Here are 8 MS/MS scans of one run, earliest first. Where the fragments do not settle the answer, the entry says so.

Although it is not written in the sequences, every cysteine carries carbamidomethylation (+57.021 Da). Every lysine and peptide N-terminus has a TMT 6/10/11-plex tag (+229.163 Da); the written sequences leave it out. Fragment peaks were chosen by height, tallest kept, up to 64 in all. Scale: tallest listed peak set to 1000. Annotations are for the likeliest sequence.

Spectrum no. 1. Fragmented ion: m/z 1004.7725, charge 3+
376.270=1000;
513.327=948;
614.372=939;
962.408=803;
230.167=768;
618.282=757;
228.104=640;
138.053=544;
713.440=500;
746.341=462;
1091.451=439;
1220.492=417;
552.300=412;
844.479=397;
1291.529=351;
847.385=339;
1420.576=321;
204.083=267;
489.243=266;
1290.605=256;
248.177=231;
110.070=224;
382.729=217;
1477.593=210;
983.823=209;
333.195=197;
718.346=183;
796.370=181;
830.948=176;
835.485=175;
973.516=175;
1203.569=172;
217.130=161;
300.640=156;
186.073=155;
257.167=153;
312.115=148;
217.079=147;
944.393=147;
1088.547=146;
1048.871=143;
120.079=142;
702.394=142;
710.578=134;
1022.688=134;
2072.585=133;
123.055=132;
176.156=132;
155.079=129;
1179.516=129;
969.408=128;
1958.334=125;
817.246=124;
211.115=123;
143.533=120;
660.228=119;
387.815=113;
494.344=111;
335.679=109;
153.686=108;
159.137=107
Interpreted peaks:
  376.270 y1
  513.327 y2
  257.167 y2++
  614.372 y3
  713.440 y4
  844.479 y5
  973.516 y6
  1088.547 y7
  1203.569 y8
  1290.605 y9
  796.370 y12++
  489.243 b3
  618.282 b4
  746.341 b5
  847.385 b6
  962.408 b7
  1091.451 b8
  1220.492 b9
  1291.529 b10
  1420.576 b11
  1477.593 b12
  944.393 b7-H2O
  718.346 a5
  155.079 int GP
  217.079 int SE
  110.070 immonium H
  120.079 immonium F
  230.167 cleaved tag
Potential peptides:
1. DGSEQTDEEAEGPFSDDEMVTHK as its M+1 isotope - confident, 99%

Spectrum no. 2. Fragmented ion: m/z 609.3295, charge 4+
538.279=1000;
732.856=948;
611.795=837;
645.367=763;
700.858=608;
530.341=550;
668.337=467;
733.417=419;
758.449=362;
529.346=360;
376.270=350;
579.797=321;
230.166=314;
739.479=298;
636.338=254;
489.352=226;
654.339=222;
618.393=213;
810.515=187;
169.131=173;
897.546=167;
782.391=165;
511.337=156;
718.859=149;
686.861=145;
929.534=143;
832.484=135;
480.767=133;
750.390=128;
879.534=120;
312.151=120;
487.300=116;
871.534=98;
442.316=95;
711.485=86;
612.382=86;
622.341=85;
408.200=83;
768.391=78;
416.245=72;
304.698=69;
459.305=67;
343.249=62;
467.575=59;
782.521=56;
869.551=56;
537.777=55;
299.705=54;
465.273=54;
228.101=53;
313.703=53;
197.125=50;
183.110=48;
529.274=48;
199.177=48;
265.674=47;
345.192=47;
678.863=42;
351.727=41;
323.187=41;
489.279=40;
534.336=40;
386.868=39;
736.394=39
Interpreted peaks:
  376.270 y1
  459.305 y2
  530.341 y3
  265.674 y3++
  645.367 y4
  323.187 y4++
  758.449 y5
  871.534 y6
  345.192 b1
  351.727 b2++
  416.245 b3++
  480.767 b4++
  538.279 b5++
  611.795 b6++
  668.337 b7++
  732.856 b8++
  782.391 b9++
  529.274 b5-H2O++
  487.300 int KE
  230.166 cleaved tag
Potential peptides:
1. DKEEDM[Oxidation]LEVLLDAT[Dehydrated]K - fairly confident, 90%

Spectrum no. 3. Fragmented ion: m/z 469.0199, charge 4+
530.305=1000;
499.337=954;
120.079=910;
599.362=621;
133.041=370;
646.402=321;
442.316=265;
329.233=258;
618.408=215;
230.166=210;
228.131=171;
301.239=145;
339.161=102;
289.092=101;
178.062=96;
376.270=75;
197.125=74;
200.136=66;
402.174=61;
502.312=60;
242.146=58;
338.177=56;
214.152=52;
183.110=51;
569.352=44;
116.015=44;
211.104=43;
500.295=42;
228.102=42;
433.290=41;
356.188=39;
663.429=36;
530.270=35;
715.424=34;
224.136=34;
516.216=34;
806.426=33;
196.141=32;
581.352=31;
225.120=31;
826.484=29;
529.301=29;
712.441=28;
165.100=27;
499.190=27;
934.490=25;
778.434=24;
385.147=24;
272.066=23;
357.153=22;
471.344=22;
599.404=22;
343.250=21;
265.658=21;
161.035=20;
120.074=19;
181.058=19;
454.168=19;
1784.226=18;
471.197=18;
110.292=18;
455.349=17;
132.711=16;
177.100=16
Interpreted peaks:
  376.270 y1
  433.290 y2
  502.312 y3
  599.362 y4
  712.441 y5
  826.484 y6
  329.233 b1
  442.316 b2
  499.337 b3
  646.402 b4
  806.426 b5
  934.490 b6
  581.352 y4-H2O
  301.239 a1
  471.344 a3
  618.408 a4
  778.434 a5
  200.136 int LN-CO
  214.152 int QL-CO
  228.131 int LN
  242.146 int QL
  289.092 int CQ
  356.188 int QLN
  402.174 int CQL
  516.216 int CQLN
  120.079 immonium F
  133.041 immonium C(cam)
  230.166 cleaved tag
Potential peptides:
1. VLGFCQLNLPS[Dehydrated]GK - fairly confident, 90%

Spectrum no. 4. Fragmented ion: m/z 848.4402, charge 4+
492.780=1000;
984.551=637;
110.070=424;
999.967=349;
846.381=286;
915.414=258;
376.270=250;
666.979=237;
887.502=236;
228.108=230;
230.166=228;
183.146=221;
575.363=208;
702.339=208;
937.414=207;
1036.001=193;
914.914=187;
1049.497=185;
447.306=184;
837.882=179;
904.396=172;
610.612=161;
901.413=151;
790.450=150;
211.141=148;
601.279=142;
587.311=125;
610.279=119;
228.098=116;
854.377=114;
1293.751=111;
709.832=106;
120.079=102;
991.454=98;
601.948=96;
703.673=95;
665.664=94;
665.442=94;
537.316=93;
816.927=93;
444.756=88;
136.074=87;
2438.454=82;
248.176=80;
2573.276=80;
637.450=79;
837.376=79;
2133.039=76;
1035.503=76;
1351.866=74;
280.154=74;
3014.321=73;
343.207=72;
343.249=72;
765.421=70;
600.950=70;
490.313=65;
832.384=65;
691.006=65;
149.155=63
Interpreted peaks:
  376.270 y1
  447.306 y2
  575.363 y3
  790.450 y5
  887.502 y6
  984.551 y7
  492.780 y7++
  1293.751 y10
  343.249 b1
  587.311 b3
  702.339 b4
  904.396 b6
  709.832 b10++
  846.381 b12++
  914.914 b13++
  610.279 b13+++
  999.967 b15++
  666.979 b15+++
  1049.497 b16++
  837.376 b12-H2O++
  991.454 b15-NH3++
  183.146 int PI-CO
  211.141 int PI
  110.070 immonium H
  230.166 cleaved tag
  610.612 b13+++ iso1
  915.414 b13++ iso1
Potential peptides:
1. IEDDSDMIRNWSHLGVPIVPPSQQAK - confident, 99%

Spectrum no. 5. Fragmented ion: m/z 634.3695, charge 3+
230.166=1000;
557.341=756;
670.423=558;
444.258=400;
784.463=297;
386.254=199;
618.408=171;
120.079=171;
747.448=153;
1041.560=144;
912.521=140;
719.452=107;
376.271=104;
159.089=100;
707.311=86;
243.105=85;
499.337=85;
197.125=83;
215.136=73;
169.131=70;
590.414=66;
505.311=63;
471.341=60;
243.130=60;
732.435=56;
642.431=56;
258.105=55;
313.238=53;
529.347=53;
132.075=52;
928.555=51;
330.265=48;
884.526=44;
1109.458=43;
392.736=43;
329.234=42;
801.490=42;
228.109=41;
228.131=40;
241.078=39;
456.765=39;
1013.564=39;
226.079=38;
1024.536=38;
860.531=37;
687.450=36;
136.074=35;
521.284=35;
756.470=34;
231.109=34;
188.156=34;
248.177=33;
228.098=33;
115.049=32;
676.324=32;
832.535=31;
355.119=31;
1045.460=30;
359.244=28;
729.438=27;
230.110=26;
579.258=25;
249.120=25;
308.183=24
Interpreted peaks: no assignments
Potential peptides: not identified

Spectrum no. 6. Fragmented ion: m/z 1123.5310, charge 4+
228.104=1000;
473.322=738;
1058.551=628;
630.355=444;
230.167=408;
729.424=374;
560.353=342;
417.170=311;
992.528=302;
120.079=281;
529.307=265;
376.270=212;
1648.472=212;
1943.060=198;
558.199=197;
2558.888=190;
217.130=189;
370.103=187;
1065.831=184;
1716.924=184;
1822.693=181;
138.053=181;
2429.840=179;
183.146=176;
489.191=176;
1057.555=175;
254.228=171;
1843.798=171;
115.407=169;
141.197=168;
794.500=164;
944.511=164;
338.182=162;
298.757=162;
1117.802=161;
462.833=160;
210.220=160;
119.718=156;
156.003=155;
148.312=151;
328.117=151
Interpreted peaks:
  376.270 y1
  473.322 y2
  560.353 y3
  992.528 y7
  529.307 b3
  630.355 b4
  729.424 b5
  944.511 b7
  1058.551 b8
  417.170 int PFGD
  489.191 int PFDE
  558.199 int PDSEE
  120.079 immonium F
  230.167 cleaved tag
Potential peptides:
1. DLATVNTNPFDEPDVTELNPFGDPDSEEPITETTSPK as its M+1 isotope - tentative, 50%
2. DLATVNTNPFDEPDVTELN[Deamidated]PFGDPDSEEPITETTSPK - doubtful, 10%
3. none of these - tentative, 40%
Deamidation and a 13C precursor both add about 1 Da.

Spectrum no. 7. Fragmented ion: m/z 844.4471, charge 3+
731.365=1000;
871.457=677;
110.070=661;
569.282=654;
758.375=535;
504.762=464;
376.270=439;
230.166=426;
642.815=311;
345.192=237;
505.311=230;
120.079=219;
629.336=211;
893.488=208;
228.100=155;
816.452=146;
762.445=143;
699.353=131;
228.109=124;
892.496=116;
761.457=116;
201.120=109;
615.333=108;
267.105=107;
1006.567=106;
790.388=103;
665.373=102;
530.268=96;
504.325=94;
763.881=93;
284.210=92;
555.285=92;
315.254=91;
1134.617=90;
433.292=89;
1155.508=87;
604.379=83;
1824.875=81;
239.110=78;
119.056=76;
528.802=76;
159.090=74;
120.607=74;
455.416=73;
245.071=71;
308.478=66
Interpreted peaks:
  376.270 y1
  505.311 y2
  604.379 y3
  762.445 y5
  893.488 y6
  1006.567 y7
  1134.617 y8
  345.192 b1
  530.268 b3
  629.336 b4
  758.375 b5
  871.457 b6
  504.762 b7++
  569.282 b8++
  642.815 b9++
  699.353 b10++
  239.110 int HE-CO
  267.105 int HE
  110.070 immonium H
  120.079 immonium F
  230.166 cleaved tag
Potential peptides:
1. N[Deamidated]GQVELHEFLQLMSAVQ[Deamidated]K - confident, 99%

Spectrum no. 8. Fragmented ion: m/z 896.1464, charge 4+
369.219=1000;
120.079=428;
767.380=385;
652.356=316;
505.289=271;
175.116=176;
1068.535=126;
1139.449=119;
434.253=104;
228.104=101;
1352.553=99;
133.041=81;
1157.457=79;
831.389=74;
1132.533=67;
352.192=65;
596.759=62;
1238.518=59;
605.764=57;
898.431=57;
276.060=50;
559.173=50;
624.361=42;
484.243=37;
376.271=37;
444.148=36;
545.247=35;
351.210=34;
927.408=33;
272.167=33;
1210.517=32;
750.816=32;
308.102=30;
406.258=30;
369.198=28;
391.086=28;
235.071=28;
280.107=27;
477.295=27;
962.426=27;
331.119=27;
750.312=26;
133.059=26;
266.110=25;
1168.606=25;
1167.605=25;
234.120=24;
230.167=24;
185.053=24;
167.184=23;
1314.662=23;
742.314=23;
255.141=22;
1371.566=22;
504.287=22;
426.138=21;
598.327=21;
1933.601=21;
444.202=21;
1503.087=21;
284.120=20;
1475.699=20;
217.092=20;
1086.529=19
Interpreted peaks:
  175.116 y1
  272.167 y2
  369.219 y3
  484.243 y4
  831.389 y7
  962.426 y8
  1132.533 y10
  434.253 b2
  505.289 b3
  652.356 b4
  767.380 b5
  927.408 b6
  1139.449 b8
  1238.518 b9
  1352.553 b10
  255.141 y2-NH3
  351.210 y3-H2O
  352.192 y3-NH3
  898.431 y8-CH4SO
  1068.535 y10-CH4SO
  1167.605 y11-CH4SO
  1314.662 y12-CH4SO
  406.258 a2
  477.295 a3
  624.361 a4
  1210.517 a9
  235.071 int SM[Oxidation]
  276.060 int DC
  280.107 int CF-CO
  308.102 int CF
  331.119 int TDN
  444.202 int TDNL
  120.079 immonium F
  133.041 immonium C(cam)
  230.167 cleaved tag
  1168.606 y11-CH4SO iso1
Potential peptides:
1. GFAFDCD[Dehydrated]DVNFTTDNLCFVGLMSM[Oxidation]IDPPR - tentative, 40%
2. GFAFDCDD[Dehydrated]VNFTTDNLCFVGLMSM[Oxidation]IDPPR - tentative, 40%
3. none of these - doubtful, 20%
These differ only in where the modification sits.

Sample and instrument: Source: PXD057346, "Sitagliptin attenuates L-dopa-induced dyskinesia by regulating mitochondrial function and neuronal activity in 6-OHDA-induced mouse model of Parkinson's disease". Derived from Mus musculus. Experimental condition: run type: fraction series; material: striatum; mixed conditions: vehicle + L-dopa and sitagliptin + L-dopa; fraction: fraction 07. For digestion, trypsin was used. Acquired on Orbitrap Exploris 240 with HCD.